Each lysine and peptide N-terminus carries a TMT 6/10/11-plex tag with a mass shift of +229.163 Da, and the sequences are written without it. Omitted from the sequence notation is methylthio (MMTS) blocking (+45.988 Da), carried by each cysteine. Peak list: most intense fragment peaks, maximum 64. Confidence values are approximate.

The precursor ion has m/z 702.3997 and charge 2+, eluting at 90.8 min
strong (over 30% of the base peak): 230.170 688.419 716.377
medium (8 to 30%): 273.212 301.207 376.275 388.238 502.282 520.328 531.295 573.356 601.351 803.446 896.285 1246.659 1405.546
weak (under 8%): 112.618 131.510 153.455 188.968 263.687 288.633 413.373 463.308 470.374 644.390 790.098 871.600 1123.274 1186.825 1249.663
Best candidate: ASNVDPAGSK
Probability correct: 0.99
Molecular formula: C54[13C]8H104N14[15N]2O20 | Error: +1.9 ppm | Cleavages seen: 8 of 9 | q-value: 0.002 | Peptide ends: one end was not made by the enzyme
Ions assigned: cleaved tag 230.17, a1 273.21, b1 301.21, y1 376.28, b2 388.24, y2 463.31, b3 502.28, y3 520.33, y4-H2O 573.36, b4 601.35, y5 688.42, b5 716.38, y6 803.45

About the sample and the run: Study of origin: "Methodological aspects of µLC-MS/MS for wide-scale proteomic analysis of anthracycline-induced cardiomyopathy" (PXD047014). The sample derives from Oryctolagus cuniculus. Recorded for this sample: strain: New Zealand White; material: left ventricular myocardium; tmt channels: daunorubicin-treated and saline control, 3 animals each. The protease used was trypsin. Spectra from Q Exactive, fragmentation method HCD.